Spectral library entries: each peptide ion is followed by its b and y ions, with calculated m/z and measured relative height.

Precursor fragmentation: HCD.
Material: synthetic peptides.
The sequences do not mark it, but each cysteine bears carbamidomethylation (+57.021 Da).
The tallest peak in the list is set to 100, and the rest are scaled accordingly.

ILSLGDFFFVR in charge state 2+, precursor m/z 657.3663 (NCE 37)
```
175.119, 33 y1
227.175, 47 b2
274.187, 6 y2
314.207, 22 b3
421.256, 10 y3
568.324, 11 y4
715.393, 81 y5
830.420, 14 y6
887.441, 100 y7
1000.525, 25 y8
1087.557, 93 y9
1200.641, 12 y10
```

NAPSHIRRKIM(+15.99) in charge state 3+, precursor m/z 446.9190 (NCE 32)
```
166.053, 3 y1
186.087, 8 b2
279.137, 1 y2
360.221, 1 y5 2+
407.232, 1 y3
416.763, 2 y6 2+
485.292, 4 y7 2+
528.808, 25 y8 2+
577.335, 100 y9 2+
612.853, 9 y10 2+
```

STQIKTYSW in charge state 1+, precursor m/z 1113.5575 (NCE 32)
```
189.087, 7 b2
205.097, 3 y1
292.129, 10 y2
317.146, 100 b3
430.230, 45 b4
558.325, 7 b5
659.372, 59 b6
684.335, 40 y5
797.419, 9 y6
822.436, 17 b7
909.468, 9 b8
```

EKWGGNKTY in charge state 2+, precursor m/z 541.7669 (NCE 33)
```
182.081, 37 y1
258.145, 15 b2
283.129, 35 y2
411.224, 16 y3
444.224, 37 b3
451.230, 14 b8 2+
477.246, 19 y8 2+
501.246, 4 b4
525.267, 7 y4
582.288, 20 y5
639.310, 63 y6
800.405, 12 b7
825.389, 100 y7
901.453, 4 b8
```

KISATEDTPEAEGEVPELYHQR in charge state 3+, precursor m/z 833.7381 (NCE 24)
```
175.119, 3 y1
220.622, 1 y3 2+
242.186, 3 b2
303.178, 5 y2
329.218, 1 b3
358.696, 2 y5 2+
400.255, 2 b4
440.236, 6 y3
471.743, 63 y7 2+
472.240, 22 b9 2+
501.303, 2 b5
521.277, 12 y8 2+
536.761, 4 b10 2+
572.280, 7 b11 2+
585.799, 2 y9 2+
603.300, 8 y4
614.309, 7 y10 2+
630.346, 3 b6
636.801, 9 b12 2+
665.312, 14 b13 2+
678.831, 2 y11 2+
714.349, 4 y12 2+
716.384, 6 y5
729.833, 24 b14 2+
745.373, 6 b7
779.368, 10 b15 2+
827.397, 9 y14 2+
827.894, 5 b16 2+
845.426, 3 y6
846.420, 19 b8
877.921, 5 y15 2+
935.434, 1 y16 2+
942.479, 100 y7
943.473, 33 b9
948.957, 1 b18 2+
999.956, 1 y17 2+
1041.548, 6 y8
1050.479, 2 y18 2+
1072.516, 6 b10
1085.998, 2 y19 2+
1099.018, 2 b20 2+
1129.514, 11 y20 2+
1143.553, 5 b11
1170.590, 2 y9
1186.056, 4 y21 2+
1227.612, 5 y10
1272.595, 3 b12
1329.617, 2 b13
1458.659, 4 b14
1557.728, 1 b15
```

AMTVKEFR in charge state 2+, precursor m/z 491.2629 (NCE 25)
```
203.085, 29 b2
290.166, 5 y4 2+
304.133, 31 b3
322.187, 17 y2
339.700, 4 y5 2+
390.224, 100 y6 2+
451.230, 38 y3
455.744, 38 y7 2+
579.325, 62 y4
660.339, 5 b6
678.393, 44 y5
```

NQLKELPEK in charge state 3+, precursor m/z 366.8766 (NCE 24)
```
147.113, 18 y1
187.108, 30 y3 2+
243.109, 10 b2
276.155, 6 y2
307.169, 2 b5 2+
356.193, 2 b3
363.711, 3 b6 2+
372.219, 8 y6 2+
373.208, 100 y3
428.761, 17 y7 2+
486.292, 8 y4
613.330, 13 b5
615.335, 13 y5
743.430, 3 y6
```

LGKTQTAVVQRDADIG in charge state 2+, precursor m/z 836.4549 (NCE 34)
```
171.113, 10 b2
299.208, 25 b3
400.255, 52 b4
528.314, 18 b5
646.315, 14 y6
742.397, 27 b14 2+
751.402, 16 y14 2+
774.374, 32 y7
799.467, 11 b8
873.442, 57 y8
972.511, 65 y9
1043.548, 89 y10
1144.596, 100 y11
1272.654, 66 y12
1373.702, 99 y13
```

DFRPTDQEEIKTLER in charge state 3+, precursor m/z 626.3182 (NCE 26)
```
175.119, 38 y1
323.698, 21 y5 2+
380.240, 56 y6 2+
417.246, 12 y3
419.204, 24 b3
444.761, 20 y7 2+
495.220, 25 b8 2+
509.282, 11 y8 2+
518.293, 100 y4
559.741, 28 b9 2+
573.312, 42 y9 2+
617.304, 57 b5
646.388, 64 y5
729.875, 32 y12 2+
732.331, 55 b6
759.472, 32 y6
851.918, 16 b14 2+
860.390, 28 b7
888.515, 25 y7
989.432, 46 b8
1118.475, 57 b9
1231.559, 31 b10
```

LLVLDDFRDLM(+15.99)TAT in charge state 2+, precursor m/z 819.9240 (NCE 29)
```
120.066, 11 y1
191.103, 5 y2
227.175, 100 b2
326.244, 37 b3
544.293, 7 b9 2+
554.355, 10 b5
674.352, 8 b11 2+
1085.493, 6 y9
1200.520, 17 y10
1313.604, 21 y11
1347.698, 9 b11
1412.673, 11 y12
```

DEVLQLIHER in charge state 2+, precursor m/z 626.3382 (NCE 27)
```
175.119, 56 y1
245.077, 100 b2
304.162, 24 y2
344.145, 96 b3
398.227, 15 y6 2+
441.220, 58 y3
454.769, 54 y7 2+
457.229, 27 b4
504.303, 46 y8 2+
554.305, 56 y4
568.825, 33 y9 2+
585.288, 18 b5
667.389, 69 y5
698.372, 28 b6
795.447, 91 y6
908.531, 68 y7
948.515, 10 b8
1007.600, 16 y8
1077.557, 9 b9
```

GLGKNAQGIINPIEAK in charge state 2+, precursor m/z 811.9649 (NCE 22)
```
147.113, 20 y1
218.150, 29 y2
356.229, 22 b4
557.329, 59 y5
669.368, 73 b7
726.912, 100 y14 2+
784.456, 25 y7
839.473, 21 b9
952.557, 27 b10
954.562, 84 y9
1066.600, 62 b11
1082.620, 36 y10
1153.658, 25 y11
1267.700, 35 y12
1276.737, 24 b13
1405.780, 25 b14
```

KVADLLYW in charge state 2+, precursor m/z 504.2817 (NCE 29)
```
205.097, 100 y1
228.171, 1 b2
299.208, 3 b3
320.705, 1 b6 2+
368.160, 58 y2
414.235, 8 b4
481.245, 1 y3
527.319, 17 b5
640.403, 69 b6
803.466, 64 b7
```

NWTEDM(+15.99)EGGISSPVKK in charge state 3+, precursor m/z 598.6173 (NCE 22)
```
147.113, 1 y1
275.208, 1 y2
301.130, 23 b2
323.200, 1 y6 2+
379.742, 1 y7 2+
402.177, 2 b3
408.253, 1 y8 2+
436.764, 1 y9 2+
471.329, 1 y4
501.285, 1 y10 2+
531.220, 1 b4
558.361, 1 y5
574.803, 2 y11 2+
632.316, 5 y12 2+
645.393, 3 y6
646.247, 1 b5
696.837, 16 y13 2+
747.361, 100 y14 2+
758.477, 1 y7
793.282, 1 b6
815.499, 1 y8
840.401, 3 y15 2+
872.520, 1 y9
922.325, 1 b7
1001.563, 1 y10
1036.368, 1 b9
1149.452, 1 b10
```